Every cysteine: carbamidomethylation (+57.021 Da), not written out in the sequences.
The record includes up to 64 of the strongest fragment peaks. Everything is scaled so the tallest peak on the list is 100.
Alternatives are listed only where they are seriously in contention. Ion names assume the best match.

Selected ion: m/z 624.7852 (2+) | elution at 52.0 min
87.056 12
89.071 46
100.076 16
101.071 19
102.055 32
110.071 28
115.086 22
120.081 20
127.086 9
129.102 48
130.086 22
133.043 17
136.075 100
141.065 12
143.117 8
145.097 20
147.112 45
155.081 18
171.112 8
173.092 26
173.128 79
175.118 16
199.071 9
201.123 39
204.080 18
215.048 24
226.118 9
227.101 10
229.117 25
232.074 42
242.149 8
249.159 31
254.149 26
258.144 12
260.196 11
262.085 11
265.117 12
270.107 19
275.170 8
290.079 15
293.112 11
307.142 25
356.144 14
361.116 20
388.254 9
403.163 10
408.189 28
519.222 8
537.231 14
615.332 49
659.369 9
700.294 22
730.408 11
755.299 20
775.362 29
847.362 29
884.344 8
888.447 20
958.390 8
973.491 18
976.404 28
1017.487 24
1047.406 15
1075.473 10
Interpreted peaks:
y1 +K 147.112
y2 +L 260.196
y5 +PEE 615.332
y6 +C 775.362
y7 +L 888.447
y8 +E 1017.487
b2 +AC 232.074
b3 +E 361.116
y1-18 129.102
y1-17 130.086
a2 204.080
PEE internal 356.144
CEL internal 403.163
E immonium 102.055
C(cam) immonium 133.043
Best match: ACELCPEELK [secure]
Modified residues: only the fixed ones | Chemical formula: C51H85N13O19S2 | Share of listed intensity explained: 29% | Protein: ubiquitinyl hydrolase 1 (USP9X, A0A671XWB2) | Protein positions: 2490-2499 | Species: Sparus aurata | Measured neutral mass: 1247.556 Da | Order taken from the database: A1-C2, P6-E8
Looks chimeric with: ATVEFYETCK, 2+, precursor 624.28. Ions: b2 173.092, y2 307.142, y3 408.189, y4 537.231, y5 700.294, y6 847.362, y7 976.404, y8 1075.473

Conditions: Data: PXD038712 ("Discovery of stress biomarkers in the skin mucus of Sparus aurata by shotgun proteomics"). The sample under study is from Sparus aurata. Protease: trypsin. Data acquired on Q Exactive.